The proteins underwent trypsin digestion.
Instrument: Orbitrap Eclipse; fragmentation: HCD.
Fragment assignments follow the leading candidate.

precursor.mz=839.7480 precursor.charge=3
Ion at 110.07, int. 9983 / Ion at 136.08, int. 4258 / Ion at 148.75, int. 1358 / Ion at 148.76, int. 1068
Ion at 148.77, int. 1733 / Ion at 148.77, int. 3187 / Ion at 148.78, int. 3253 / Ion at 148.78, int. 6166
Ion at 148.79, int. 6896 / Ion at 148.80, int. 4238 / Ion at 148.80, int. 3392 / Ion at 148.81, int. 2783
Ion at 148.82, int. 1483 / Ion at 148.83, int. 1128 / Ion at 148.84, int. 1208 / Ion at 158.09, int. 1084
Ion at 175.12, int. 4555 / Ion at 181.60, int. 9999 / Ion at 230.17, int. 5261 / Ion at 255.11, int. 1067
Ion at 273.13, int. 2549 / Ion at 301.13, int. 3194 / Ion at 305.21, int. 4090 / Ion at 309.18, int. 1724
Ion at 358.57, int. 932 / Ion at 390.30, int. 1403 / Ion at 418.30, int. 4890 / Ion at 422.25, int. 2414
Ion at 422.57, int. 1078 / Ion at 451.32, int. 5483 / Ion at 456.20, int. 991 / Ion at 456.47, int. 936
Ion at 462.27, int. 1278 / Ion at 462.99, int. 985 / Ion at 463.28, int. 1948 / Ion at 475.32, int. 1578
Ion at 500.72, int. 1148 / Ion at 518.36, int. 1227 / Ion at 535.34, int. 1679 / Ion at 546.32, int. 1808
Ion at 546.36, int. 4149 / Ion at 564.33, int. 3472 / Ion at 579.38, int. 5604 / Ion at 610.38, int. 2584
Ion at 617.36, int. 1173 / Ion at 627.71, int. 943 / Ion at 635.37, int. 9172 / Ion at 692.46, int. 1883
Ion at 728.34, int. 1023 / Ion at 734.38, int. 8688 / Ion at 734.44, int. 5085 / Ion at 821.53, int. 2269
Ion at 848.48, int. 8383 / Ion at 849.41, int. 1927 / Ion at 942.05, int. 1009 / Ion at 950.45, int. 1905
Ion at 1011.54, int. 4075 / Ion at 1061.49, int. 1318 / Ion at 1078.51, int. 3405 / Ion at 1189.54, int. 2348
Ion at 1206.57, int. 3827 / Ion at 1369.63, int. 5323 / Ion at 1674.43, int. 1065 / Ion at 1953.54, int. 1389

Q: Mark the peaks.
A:
110.07 → immonium H
136.08 → immonium Y
158.09 → y1-NH3
175.12 → y1
273.13 → int YH-CO
301.13 → int YH
305.21 → whole tag
462.27 → y4
463.28 → b2
546.32 → b3-H2O
564.33 → b3
617.36 → b4-H2O
635.37 → b4
734.38 → y7
734.44 → b5
848.48 → b6
849.41 → y8
950.45 → y9
1011.54 → b7
1061.49 → y10-NH3
1078.51 → y10
1189.54 → y11-NH3
1206.57 → y11
1369.63 → y12

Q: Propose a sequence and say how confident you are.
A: [TMTpro]-SATAVNYHYQQTDSGQSSIR
Match confidence: high, 99%

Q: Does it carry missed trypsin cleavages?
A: No missed cleavages.